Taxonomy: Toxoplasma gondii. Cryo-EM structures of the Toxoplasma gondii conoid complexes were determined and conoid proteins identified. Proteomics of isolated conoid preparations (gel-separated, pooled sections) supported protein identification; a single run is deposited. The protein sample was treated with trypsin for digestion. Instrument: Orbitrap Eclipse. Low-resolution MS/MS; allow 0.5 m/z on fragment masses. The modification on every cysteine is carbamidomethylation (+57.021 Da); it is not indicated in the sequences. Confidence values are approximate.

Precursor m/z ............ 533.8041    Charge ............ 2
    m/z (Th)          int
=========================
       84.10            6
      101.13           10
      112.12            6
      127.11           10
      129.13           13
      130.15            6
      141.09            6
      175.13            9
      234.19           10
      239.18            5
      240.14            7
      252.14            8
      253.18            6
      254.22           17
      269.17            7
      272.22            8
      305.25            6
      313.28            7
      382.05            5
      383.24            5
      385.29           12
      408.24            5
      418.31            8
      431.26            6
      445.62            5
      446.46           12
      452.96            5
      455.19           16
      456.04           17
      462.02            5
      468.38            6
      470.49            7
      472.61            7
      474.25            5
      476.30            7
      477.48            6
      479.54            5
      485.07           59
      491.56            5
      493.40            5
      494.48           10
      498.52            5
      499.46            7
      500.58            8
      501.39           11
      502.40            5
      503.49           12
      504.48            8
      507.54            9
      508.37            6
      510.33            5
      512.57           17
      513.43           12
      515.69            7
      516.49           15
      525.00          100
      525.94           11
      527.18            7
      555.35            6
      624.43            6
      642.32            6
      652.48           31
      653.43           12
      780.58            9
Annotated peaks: 234.19 y2 +SK, 305.25 y3 +A, 418.31 y4 +L, 555.35 y5 +H, 652.48 y6 +P, 780.58 y7 +K, 455.19 y8(2+) +Q, 512.57 b5, 129.13 y1-H2O, 141.09 b2-H2O, 269.17 b3-H2O, 494.48 b5-H2O, 525.00 precursor-H2O(2+), 653.43 y6 13C
Proposed peptide: GTQKPHLASK (near certain)
Mods: none
Formula: C46H79N15O14
Explained intensity: 36%
Bonds covered: 7 of 9
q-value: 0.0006
Organism: Toxoplasma gondii
Observed mass: 1065.594 Da